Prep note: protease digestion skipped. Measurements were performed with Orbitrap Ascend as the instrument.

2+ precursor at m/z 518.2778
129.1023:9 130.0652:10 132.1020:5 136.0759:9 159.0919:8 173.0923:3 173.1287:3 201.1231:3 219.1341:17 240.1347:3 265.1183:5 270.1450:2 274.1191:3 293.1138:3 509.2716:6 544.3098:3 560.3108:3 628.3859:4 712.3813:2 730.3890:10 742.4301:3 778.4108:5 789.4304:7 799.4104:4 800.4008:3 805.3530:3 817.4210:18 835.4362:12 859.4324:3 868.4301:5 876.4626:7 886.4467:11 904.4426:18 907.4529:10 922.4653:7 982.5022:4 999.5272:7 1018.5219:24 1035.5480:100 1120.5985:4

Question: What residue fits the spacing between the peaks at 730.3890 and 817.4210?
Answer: Spacing 87.0320 -> serine (S), residue mass 87.0320.

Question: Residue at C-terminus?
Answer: Leucine or isoleucine, L/I.

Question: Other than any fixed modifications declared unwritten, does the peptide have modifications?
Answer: No.

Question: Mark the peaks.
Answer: 132.10: y1; 159.09: immonium W; 201.12: y2-H2O; 219.13: y2; 240.13: b2-H2O; 509.27: parent-H2O 2+; 544.31: b5; 712.38: b6-H2O; 730.39: b6; 778.41: y7; 789.43: a7; 799.41: b7-H2O; 800.40: b7-NH3; 817.42: b7; 886.45: b8-H2O; 907.45: y8; 1035.55: parent

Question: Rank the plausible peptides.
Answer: KEKASWSSL (99%)

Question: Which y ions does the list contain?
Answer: y1, y2, y7 and y8.

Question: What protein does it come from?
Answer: Cytochrome c oxidase subunit 4 isoform 1, mitochondrial (COX4I1, P13073), residues 65 to 73.

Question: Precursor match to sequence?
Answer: Taking 518.2771 as the calculated m/z, the error equals +1.3 ppm.

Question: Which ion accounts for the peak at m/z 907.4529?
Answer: m/z 907.4529 is labelled y8, which refers to the last 8 residues (EKASWSSL), charge 1+.